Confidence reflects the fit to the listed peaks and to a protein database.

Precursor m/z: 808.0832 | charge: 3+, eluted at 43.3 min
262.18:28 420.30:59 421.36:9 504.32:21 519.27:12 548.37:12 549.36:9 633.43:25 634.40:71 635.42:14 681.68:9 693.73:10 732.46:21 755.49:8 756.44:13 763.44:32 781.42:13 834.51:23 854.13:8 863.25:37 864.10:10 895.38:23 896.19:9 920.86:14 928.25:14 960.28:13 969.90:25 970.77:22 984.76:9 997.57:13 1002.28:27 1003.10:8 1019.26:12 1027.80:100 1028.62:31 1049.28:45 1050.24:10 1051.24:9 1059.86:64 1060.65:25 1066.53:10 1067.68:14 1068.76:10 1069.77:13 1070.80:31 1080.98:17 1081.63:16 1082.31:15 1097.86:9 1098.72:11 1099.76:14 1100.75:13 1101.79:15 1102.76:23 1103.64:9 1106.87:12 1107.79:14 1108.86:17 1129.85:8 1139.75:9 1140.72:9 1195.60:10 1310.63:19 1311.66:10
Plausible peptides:
#1 (itraq8)-DVDEAYM(ox)NK(itraq8)VELESR | high
Modified residues: an iTRAQ 8-plex tag on the N-terminus, oxidation on M7 and an iTRAQ 8-plex tag on K9
Molecular formula: C89[13C]14H168N26[15N]2O36S
Mass error: -1.2 ppm
Cleavages seen: 10 of 14
Measured neutral mass: 2421.228 Da
Peak labels:
m/z 262.18: y2
m/z 420.30: b1
m/z 421.36: b1 M+1
m/z 504.32: y4
m/z 519.27: b2
m/z 633.43: y5
m/z 634.40: b3
m/z 635.42: b3 M+1
m/z 732.46: y6
m/z 763.44: b4
m/z 834.51: b5
m/z 895.38: b10++ or y12++
m/z 960.28: b11++
m/z 997.57: b6
m/z 1002.28: y14++
m/z 1080.98: b13++

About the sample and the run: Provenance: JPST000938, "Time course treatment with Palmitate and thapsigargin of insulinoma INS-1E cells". Sample source (organism): Rattus rattus. Conditions of this sample: material: INS-1E insulinoma cells; strain: INS-1E. enzyme=trypsin. Measured on LTQ Orbitrap Velos (CID). Fragment masses are of low resolution, good to about 0.5 m/z.